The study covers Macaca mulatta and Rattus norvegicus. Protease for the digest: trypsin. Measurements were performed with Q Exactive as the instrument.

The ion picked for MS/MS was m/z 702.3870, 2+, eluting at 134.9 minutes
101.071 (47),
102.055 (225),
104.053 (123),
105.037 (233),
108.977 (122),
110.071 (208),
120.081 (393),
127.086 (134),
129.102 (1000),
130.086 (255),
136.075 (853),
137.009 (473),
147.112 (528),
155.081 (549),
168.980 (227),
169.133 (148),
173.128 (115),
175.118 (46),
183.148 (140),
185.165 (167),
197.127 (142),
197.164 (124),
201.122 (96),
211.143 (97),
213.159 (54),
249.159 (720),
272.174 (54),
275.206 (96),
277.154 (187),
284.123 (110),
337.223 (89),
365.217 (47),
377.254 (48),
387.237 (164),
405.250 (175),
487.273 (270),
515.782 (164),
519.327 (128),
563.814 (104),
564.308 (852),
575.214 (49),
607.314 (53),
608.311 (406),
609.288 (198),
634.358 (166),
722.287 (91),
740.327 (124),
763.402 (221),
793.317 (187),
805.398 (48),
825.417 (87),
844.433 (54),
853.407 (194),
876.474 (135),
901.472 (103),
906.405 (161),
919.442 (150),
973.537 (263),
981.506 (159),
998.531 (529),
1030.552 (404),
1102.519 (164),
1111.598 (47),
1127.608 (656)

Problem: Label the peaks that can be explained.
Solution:
mz,ion
147.112,y1 +K
275.206,y2 +K
519.327,y4 +ML
634.358,y5 +D
763.402,y6 +Q(deam)
876.474,y7 +L
973.537,y8 +P
487.273,y8 2+
1030.552,y9 +G
515.782,y9 2+
1127.608,y10 +P
564.308,y10 2+
277.154,b2 +YL
129.102,y1-H2O
130.086,y1-NH3
249.159,a2
127.086,int. PG-CO
155.081,int. PG
183.148,int. LP-CO
211.143,int. LP
365.217,int. LPGP
609.288,int. PGPLQ(deam)D
104.053,immonium M
136.075,immonium Y

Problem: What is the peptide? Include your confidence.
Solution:
#1 YLPGPLQ(deam)DMLKK - 99%

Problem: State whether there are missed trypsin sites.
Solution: The enzyme failed to cut after K11, giving a count of 1.

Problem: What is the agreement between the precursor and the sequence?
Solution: The mass error is +4.6 ppm, as the calculated m/z is 702.3838.

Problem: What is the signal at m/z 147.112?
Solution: That peak, m/z 147.112, is y1: the last residue (K), charge 1+.